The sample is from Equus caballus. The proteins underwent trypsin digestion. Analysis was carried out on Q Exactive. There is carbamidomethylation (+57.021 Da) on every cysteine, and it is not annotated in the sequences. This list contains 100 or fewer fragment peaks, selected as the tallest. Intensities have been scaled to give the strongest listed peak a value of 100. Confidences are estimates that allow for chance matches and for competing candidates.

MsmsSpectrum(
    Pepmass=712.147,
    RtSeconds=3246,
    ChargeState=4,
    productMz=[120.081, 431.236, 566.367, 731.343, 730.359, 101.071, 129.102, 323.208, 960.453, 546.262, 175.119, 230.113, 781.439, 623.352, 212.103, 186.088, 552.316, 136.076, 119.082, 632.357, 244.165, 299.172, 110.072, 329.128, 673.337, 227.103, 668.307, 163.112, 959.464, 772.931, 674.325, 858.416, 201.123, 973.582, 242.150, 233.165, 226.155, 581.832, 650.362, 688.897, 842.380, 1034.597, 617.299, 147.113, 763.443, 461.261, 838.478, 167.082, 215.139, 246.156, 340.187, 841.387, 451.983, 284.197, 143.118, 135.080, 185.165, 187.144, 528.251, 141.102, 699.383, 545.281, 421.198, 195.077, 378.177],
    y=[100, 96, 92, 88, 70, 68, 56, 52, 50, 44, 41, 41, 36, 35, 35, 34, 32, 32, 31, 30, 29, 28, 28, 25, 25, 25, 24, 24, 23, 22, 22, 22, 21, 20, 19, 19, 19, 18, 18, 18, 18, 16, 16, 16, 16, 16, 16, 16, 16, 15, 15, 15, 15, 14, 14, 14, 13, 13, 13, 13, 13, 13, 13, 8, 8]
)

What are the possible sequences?
1. LDGHKVLSALQTIQGLLVTQGGANGQAR | high, 99%

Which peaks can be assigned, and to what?
431.236	y4
730.359	y8
101.071	Imm-Q
175.119	y1
781.439	b15(2+)
623.352	b12-18(2+)
212.103	b4(2+)
186.088	internal GGA
632.357	b12(2+)
299.172	internal IQG
110.072	Imm-H
673.337	y7
959.464	y10
772.931	b15-17(2+)
858.416	y9
201.123	a2
581.832	b11(2+)
650.362	b6
688.897	b13(2+)
1034.597	b10
763.443	b7
461.261	b9(2+)
246.156	y2
841.387	y9-17
284.197	internal GLL
528.251	y5-17
545.281	y5
421.198	y9-17(2+)
Another precursor seems to contribute: CPAPELPGGPSVFIFPPKPK (3+), giving y1 147.113, y2 244.165, b3 329.128, y5 566.367, b6 668.307, y8 973.582